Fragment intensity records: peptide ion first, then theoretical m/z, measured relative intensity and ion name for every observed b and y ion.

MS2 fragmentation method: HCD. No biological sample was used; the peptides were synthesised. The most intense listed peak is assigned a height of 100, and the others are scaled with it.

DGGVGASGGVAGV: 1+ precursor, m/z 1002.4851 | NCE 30
230.077	29	b3
246.145	40	y3
329.146	30	b4
345.213	9	y4
386.167	32	b5
457.204	57	b6
459.256	20	y6
544.236	56	b7
546.288	32	y7
601.258	24	b8
658.279	100	b9
674.347	28	y9
757.348	85	b10
828.385	33	b11
885.406	21	b12

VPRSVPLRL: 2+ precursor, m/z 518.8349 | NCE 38
132.102	13	y1
197.128	10	b2
270.169	9	b5^2
288.203	6	y2
318.695	24	b6^2
353.230	18	b3
420.774	17	y7^2
440.262	33	b4
453.288	62	b8^2
469.301	55	y8^2
498.340	55	y4
539.330	96	b5
597.408	18	y5
636.383	7	b6
684.440	100	y6
749.467	76	b7

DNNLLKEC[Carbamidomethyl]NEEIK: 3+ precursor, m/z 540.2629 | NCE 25
147.113	9	y1
230.077	28	b2
260.197	12	y2
344.120	16	b3
389.239	3	y3
396.681	1	y6^2
457.204	10	b4
461.203	3	y7^2
518.282	6	y4
525.250	48	y8^2
581.792	100	y9^2
632.325	10	y5
638.334	41	y10^2
695.356	77	y11^2
752.377	1	y12^2
792.356	9	y6
921.398	13	y7
1049.493	4	y8

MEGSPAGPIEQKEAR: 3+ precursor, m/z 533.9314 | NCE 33
175.119	3	y1
246.156	14	y2
261.090	26	b2
318.112	8	b3
375.199	5	y3
405.144	4	b4
485.769	15	y8^2
503.294	5	y4
514.280	40	y9^2
549.799	15	y10^2
598.325	100	y11^2
631.352	9	y5
641.841	9	y12^2
670.352	22	y13^2
734.873	10	y14^2
760.395	12	y6
873.479	3	y7
970.532	16	y8
1027.553	18	y9
1098.590	9	y10
1195.643	2	y11

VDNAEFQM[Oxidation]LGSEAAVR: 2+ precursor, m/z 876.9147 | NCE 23
175.119	32	y1
274.187	22	y2
329.146	21	b3
345.224	28	y3
400.183	29	b4
416.262	23	y4
529.225	32	b5
545.304	13	y5
632.336	16	y6
676.294	14	b6
689.358	100	y7
769.867	11	y14^2
802.442	55	y8
949.477	52	y9
951.388	15	b8
1064.472	13	b9
1077.536	47	y10
1224.604	52	y11
1353.647	20	y12

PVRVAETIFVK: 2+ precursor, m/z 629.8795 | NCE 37
147.113	65	y1
197.128	4	b2
246.181	37	y2
326.692	5	b6^2
353.230	8	b3
368.716	3	y6^2
377.216	28	b7^2
393.250	18	y3
433.758	4	b8^2
452.298	1	b4
507.293	2	b9^2
523.335	3	b5
607.381	1	y5
652.378	22	b6
736.424	12	y6
753.425	76	b7
807.461	2	y7
866.509	100	b8
906.529	2	y8
1013.578	84	b9
1112.646	14	b10

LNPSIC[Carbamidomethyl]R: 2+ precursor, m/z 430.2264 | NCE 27
175.119	6	y1
228.134	23	b2
316.663	84	y5^2
335.150	3	y2
448.234	9	y3
535.266	19	y4
632.318	100	y5
746.361	4	y6

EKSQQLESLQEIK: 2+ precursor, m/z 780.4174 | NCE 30
147.113	41	y1
258.145	24	b2
260.197	51	y2
345.177	22	b3
389.239	23	y3
473.235	12	b4
517.298	22	y4
586.301	13	b10^2
601.294	12	b5
630.382	19	y5
650.823	15	b11^2
714.378	12	b6
715.896	27	y12^2
717.414	62	y6
843.421	13	b7
846.457	73	y7
930.453	6	b8
959.541	76	y8
1043.537	17	b9
1087.599	51	y9
1171.595	10	b10
1215.658	22	y10
1300.638	26	b11
1302.690	100	y11
1413.722	8	b12

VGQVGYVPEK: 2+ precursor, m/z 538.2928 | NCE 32
147.113	7	y1
157.097	11	b2
276.155	4	y2
285.156	48	b3
373.208	100	y3
384.224	5	b4
396.219	1	y7^2
472.277	15	y4
604.309	4	b6
635.340	5	y5
692.361	60	y6
791.430	34	y7
919.488	3	y8
976.510	20	y9

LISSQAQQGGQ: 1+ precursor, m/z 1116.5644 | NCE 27
147.076	11	y1
204.098	7	y2
227.175	10	b2
261.119	12	y3
314.207	8	b3
389.178	76	y4
401.239	3	b4
517.237	100	y5
529.298	29	b5
588.274	88	y6
600.335	53	b6
716.332	21	y7
728.394	74	b7
803.364	24	y8
856.452	74	b8
890.396	44	y9
913.474	31	b9
970.495	27	b10
1003.480	2	y10

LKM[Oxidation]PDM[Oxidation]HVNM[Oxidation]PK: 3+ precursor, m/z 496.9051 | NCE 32
147.113	8	y1
242.186	67	b2
244.166	56	y2
371.189	24	y6^2
389.222	29	b3
391.201	11	y3
443.202	8	b7^2
444.707	52	y7^2
492.736	3	b8^2
502.220	16	y8^2
505.244	49	y4
549.757	10	b9^2
550.747	100	y9^2
601.301	13	b5
604.312	48	y5
624.265	52	y10^2
688.312	13	y11^2
741.371	22	y6
888.407	6	y7
1003.434	5	y8
1100.486	11	y9